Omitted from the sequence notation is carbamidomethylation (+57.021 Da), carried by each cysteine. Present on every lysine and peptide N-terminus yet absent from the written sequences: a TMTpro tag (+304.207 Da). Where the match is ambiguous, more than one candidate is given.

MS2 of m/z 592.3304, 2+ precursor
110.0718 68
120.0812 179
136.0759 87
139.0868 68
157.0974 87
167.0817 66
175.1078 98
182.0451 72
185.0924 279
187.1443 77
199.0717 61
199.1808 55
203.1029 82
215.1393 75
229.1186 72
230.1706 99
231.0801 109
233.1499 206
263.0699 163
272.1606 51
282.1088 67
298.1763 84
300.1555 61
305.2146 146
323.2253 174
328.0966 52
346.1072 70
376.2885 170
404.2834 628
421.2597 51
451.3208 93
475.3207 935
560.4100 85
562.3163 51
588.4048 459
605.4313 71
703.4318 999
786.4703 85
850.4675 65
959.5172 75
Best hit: VALDM(+15.99)TTL, probability 99%
Formula: C45[13C]7H91N9[15N]2O17S; Calculated monoisotopic mass: 1182.6491 Da; Bonds covered: 6 of 7; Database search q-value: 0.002; From protein: 26S proteasome regulatory subunit 10B (PSMC6, P62333); Residues: 98-105; Organism: Homo sapiens
Ions assigned: 175.1078 = internal-TT-CO; 185.0924 = internal-TT-H2O; 203.1029 = internal-TT; 215.1393 = y2-H2O; 229.1186 = internal-LD; 233.1499 = y2; 263.0699 = internal-DM(+15.99); 300.1555 = internal-ALD; 305.2146 = whole tag; 376.2885 = a1; 404.2834 = b1; 475.3207 = b2; 560.4100 = a3; 588.4048 = b3; 703.4318 = b4; 786.4703 = b5-CH4SO; 850.4675 = b5

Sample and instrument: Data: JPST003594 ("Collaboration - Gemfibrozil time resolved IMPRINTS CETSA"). Organism(s): Homo sapiens. Sample details: strain: PC3; fraction: 7. Digestion of the proteins employed trypsin. Fragmentation was carried out by HCD, with Q Exactive as the instrument.